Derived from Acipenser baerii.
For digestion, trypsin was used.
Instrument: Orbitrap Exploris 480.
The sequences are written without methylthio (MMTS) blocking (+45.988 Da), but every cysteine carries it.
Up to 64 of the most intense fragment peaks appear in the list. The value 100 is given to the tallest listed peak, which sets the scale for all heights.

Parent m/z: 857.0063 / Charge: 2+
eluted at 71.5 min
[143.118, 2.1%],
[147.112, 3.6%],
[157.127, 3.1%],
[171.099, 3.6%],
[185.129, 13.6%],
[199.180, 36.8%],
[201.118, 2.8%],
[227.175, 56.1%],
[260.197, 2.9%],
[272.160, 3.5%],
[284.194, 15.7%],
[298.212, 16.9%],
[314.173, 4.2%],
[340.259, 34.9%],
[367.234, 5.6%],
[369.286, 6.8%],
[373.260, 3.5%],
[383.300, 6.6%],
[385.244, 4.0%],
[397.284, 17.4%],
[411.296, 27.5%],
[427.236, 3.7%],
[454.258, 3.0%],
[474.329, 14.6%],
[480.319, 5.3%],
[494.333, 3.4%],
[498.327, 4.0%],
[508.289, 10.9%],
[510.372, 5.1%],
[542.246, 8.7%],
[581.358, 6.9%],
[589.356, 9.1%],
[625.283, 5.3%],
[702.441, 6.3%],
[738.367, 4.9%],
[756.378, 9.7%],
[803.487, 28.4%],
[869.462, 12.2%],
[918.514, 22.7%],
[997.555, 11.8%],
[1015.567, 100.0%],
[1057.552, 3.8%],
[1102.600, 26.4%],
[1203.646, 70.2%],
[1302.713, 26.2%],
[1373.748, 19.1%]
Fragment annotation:
m/z 147.112: y1 +K
m/z 260.197: y2 +I
m/z 474.329: y4 +TL
m/z 589.356: y5 +D
m/z 702.441: y6 +I
m/z 803.487: y7 +T
m/z 918.514: y8 +N(deam)
m/z 1015.567: y9 +P
m/z 508.289: y9(2+)
m/z 1102.600: y10 +S
m/z 1203.646: y11 +T
m/z 1302.713: y12 +V
m/z 1373.748: y13 +A
m/z 227.175: b2 +II
m/z 340.259: b3 +L
m/z 411.296: b4 +A
m/z 997.555: y9-18
m/z 199.180: a2
m/z 383.300: a4
m/z 185.129: internal LA
m/z 272.160: internal AVT
m/z 298.212: internal ILA
m/z 385.244: internal LAVT
m/z 397.284: internal ILAV
m/z 542.246: internal PN(deam)TID
Assignment: IILAVTSPN(deam)TIDTLIK (99%)
Molecular formula: C78H137N17O25 | Intensity explained: 83% | Bond coverage: 13 of 15 | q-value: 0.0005